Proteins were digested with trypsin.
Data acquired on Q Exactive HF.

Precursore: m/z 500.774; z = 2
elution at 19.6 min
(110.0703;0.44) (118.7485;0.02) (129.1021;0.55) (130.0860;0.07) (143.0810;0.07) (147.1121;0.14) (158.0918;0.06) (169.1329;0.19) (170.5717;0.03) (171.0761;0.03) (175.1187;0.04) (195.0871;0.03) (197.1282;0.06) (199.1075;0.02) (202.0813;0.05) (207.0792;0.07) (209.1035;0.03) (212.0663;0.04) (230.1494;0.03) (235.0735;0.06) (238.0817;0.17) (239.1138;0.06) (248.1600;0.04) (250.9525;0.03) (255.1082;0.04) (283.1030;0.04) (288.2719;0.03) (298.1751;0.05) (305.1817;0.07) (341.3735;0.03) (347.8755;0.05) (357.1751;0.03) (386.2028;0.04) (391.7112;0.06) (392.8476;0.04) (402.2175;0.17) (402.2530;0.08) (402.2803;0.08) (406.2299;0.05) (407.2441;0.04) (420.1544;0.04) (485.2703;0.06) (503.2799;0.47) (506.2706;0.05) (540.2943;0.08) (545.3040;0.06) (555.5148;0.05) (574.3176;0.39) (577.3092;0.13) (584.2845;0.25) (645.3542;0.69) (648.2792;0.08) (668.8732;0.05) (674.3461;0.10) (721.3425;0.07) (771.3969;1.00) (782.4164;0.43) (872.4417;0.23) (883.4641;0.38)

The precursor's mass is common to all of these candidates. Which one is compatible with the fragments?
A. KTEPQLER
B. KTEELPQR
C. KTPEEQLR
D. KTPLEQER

C, i.e. KTPEEQLR.

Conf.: high, 99%
Identified fragments: 158.0918 is y1-NH3; 175.1187 is y1; 230.1494 is b2; 357.1751 is b6^2; 386.2028 is y6^2; 545.3040 is y4; 674.3461 is y5; 771.3969 is y6; 872.4417 is y7
Likely interfering peptide: M[Oxidation]SNAPVTHAAPTGTK (3+, m/z 500.25): 147.1121 is y1; 235.0735 is b2; 248.1600 is y2; 305.1817 is y3; 406.2299 is y4; 420.1544 is b4; 503.2799 is y5; 574.3176 is y6; 645.3542 is y7; 782.4164 is y8; 883.4641 is y9